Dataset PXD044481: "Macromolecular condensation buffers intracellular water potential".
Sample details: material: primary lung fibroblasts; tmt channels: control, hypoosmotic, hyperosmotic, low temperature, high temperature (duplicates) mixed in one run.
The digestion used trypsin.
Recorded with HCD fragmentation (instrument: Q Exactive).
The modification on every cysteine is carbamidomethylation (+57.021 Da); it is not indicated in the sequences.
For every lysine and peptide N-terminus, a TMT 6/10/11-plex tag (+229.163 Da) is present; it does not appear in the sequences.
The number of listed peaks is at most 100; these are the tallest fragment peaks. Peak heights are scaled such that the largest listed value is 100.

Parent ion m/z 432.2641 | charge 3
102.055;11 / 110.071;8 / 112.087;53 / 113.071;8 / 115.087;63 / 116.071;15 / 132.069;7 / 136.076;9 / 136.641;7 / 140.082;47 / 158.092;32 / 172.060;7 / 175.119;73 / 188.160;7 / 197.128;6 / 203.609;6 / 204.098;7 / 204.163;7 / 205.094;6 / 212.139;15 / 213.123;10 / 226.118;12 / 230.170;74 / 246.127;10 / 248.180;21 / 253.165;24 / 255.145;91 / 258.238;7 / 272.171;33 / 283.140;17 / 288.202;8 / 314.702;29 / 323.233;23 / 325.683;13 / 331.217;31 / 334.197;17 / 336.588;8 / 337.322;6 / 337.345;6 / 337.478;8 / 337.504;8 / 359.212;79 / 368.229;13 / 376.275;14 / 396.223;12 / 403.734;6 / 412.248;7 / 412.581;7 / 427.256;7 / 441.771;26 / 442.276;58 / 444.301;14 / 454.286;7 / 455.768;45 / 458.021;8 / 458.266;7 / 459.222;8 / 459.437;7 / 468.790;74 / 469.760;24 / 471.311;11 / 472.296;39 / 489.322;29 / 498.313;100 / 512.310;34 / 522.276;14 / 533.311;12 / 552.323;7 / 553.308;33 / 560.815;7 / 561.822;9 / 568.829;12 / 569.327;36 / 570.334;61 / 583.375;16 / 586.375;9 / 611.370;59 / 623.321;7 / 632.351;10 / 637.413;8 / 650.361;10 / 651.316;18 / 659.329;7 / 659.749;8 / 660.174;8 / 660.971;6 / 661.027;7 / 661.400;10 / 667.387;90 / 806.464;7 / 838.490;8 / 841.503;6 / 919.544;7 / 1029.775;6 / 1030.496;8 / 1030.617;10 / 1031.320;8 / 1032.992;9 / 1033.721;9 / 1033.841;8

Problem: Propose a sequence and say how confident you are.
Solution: ELRPQGLPR
Estimated probability: 99%

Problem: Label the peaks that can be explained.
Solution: y(2)-17 at 255.15, y(6) at 667.39, b(1) at 359.21, y(8)^2 at 468.79, cleaved tag at 230.17, y(1) at 175.12, y(5) at 570.33, b(3)-17 at 611.37, y(4) at 442.28, imm R-17 at 112.09, b(6)^2 at 455.77, b(2) at 472.30, b(7)^2 at 512.31, y(5)-17 at 553.31, y(2) at 272.17, y(1)-17 at 158.09, a(1) at 331.22, b(3)^2 at 314.70, int PQG at 283.14, y(6)^2 at 334.20, a(2) at 444.30, y(6)-17^2 at 325.68, y(3)-17 at 368.23, int PQGL at 396.22, int PQ at 226.12, imm E at 102.06, y(6)-17 at 650.36, y(8)-17 at 919.54, y(7)-17 at 806.46, b(2)-18 at 454.29, b(5)^2 at 427.26, y(7)^2 at 412.25, b(8)-17^2 at 552.32, y(7)-17^2 at 403.73

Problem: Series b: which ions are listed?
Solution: b1, b2, b3, b5, b6 and b7.

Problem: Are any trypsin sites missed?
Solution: No.

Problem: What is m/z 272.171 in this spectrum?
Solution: m/z 272.171 is labelled y(2), which refers to the last 2 residues (PR), charge 1+.